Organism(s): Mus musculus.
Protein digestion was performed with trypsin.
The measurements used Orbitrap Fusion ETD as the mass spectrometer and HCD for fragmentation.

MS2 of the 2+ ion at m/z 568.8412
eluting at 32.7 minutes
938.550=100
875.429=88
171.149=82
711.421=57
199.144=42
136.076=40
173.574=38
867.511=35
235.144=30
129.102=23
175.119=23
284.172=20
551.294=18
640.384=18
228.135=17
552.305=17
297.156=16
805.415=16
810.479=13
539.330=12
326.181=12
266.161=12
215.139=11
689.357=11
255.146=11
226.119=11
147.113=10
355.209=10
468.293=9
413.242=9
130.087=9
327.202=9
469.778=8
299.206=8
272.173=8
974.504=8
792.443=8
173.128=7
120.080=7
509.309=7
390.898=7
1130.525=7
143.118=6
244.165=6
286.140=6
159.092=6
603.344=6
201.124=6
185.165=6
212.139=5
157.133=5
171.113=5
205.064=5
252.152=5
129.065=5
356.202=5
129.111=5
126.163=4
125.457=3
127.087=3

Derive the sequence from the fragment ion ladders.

With a charge of 2+, the precursor at m/z 568.8412 amounts to 1135.668 Da as a neutral molecule.

Beginning at water plus a proton (19.018), read the y ions from the C-terminus:
y1 147.113: +128.095 = K
y2 284.172: +137.059 = H
y3 355.209: +71.037 = A
y4 468.293: +113.084 = L/I
y5 539.330: +71.037 = A
y6 640.384: +101.054 = T
y7 711.421: +71.037 = A
y8 810.479: +99.058 = V
y9 867.511: +57.032 = G
y10 938.550: +71.039 = A
Gap from the last y ion to MH+: 198.13 = tentatively V + V

b-ion ladder, read starting at the N-terminus, from a single proton (1.007):
b2 199.144: +198.137 = tentatively V + V
b? 327.202: +128.058 = maybe Q, or A + G; order not shown

Partial sequence: (198.137 Da)AGVATALAHK. Read L as L or I.

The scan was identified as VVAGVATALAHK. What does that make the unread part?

198.137: VV, 198.137 by calculation
The peptide's calculated mass is 1135.671 Da.

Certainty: confident
Identified fragments: {"y1": 147.113, "y2": 284.172, "y3": 355.209, "y4": 468.293, "y5": 539.330, "y6": 640.384, "y7": 711.421, "y8": 810.479, "y9": 867.511, "y10": 938.550, "y10^2+": 469.778, "b2": 199.144, "b4": 327.202, "y1-H2O": 129.102, "y1-NH3": 130.087, "y2-H2O": 266.161, "a2": 171.149, "a4": 299.206, "int. AG": 129.065, "int. VA-CO": 143.118, "int. VA": 171.113, "int. VAG": 228.135}